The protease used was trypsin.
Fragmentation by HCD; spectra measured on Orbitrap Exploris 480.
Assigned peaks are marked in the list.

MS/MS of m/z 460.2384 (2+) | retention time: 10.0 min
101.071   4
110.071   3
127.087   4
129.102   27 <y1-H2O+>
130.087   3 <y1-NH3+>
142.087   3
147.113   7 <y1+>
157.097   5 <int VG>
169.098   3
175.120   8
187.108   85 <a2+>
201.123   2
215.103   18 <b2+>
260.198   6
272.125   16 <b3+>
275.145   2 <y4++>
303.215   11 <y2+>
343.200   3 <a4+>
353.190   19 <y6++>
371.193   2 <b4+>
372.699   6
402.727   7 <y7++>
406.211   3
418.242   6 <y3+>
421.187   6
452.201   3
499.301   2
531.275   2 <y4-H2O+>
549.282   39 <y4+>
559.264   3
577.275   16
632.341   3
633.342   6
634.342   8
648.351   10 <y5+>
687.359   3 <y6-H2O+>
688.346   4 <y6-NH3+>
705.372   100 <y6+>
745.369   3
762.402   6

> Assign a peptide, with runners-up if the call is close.
DVGVMDRK, very high

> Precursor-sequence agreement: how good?
The error is +3.2 ppm relative to the theoretical m/z of 460.2369.

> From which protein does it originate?
Energy conserving hydrogenase B large subunit (ehbN, Q6LY40, Methanococcus maripaludis), residues 200 to 207.

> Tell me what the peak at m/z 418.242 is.
m/z 418.242, ion y3+, the last 3 residues (DRK), charge 1+.